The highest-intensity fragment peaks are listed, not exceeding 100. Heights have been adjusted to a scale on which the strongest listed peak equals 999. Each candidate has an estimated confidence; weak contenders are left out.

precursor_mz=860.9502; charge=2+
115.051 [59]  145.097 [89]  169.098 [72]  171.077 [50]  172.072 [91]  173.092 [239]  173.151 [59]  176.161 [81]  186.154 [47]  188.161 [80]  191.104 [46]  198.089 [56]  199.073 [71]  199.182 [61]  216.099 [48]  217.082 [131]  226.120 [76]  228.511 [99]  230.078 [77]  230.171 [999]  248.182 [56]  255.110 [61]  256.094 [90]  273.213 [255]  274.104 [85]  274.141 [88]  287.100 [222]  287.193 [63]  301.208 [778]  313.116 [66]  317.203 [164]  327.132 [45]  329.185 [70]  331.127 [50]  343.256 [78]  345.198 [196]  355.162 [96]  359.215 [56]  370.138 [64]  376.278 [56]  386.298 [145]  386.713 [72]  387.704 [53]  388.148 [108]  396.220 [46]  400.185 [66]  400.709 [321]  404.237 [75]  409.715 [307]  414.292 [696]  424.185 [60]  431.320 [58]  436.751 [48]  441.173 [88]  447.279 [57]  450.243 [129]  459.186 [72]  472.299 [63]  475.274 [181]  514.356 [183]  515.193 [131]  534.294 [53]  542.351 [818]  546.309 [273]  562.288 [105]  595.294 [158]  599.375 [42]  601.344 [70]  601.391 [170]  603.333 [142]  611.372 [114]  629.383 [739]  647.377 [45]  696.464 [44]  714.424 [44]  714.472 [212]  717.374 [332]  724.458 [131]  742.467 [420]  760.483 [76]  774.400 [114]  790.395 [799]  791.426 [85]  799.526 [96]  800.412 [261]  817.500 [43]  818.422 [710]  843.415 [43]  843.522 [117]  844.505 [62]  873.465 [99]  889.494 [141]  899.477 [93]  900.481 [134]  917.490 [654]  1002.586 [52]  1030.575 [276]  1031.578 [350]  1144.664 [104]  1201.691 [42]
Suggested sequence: [TMT6plex]-SSAAGNTVIIGGGDTAT
Est. probability: 99%
Chemical formula: C68[13C]4H122N19[15N]O28
Monoisotopic mass: 1719.8842 Da
Mass error: +1.0 ppm
Matched intensity: 35%
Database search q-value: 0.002
Source protein: Phosphoglycerate kinase (PGK1, P00560)
Location: 360-376
Organism: Saccharomyces cerevisiae
Neutral mass: 1719.886 Da
Residues the ladder does not order: I10-T15, A16-T17
Peak assignments:
- 191.104: y2
- 317.203: b1
- 404.237: b2
- 475.274: b3
- 546.309: b4
- 603.333: b5
- 717.374: b6
- 818.422: b7
- 917.490: b8
- 1030.575: b9
- 173.092: y2-H2O
- 274.141: y3-H2O
- 800.412: b7-H2O
- 899.477: b8-H2O
- 447.279: a3
- 889.494: a8
- 1002.586: a9
- 172.072: internal-GGG
- 230.078: internal-GGD
- 256.094: internal-GDT-H2O
- 274.104: internal-GDT
- 287.100: internal-GGGD
- 331.127: internal-GGDT
- 230.171: intact tag
- 1031.578: b9 isotope

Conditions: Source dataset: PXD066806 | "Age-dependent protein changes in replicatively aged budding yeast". This one is from Saccharomyces cerevisiae. The sample: strain: BY4743 (diploid); material: isolated nuclei. Protein cleavage by trypsin. Note that the instrument was Q Exactive.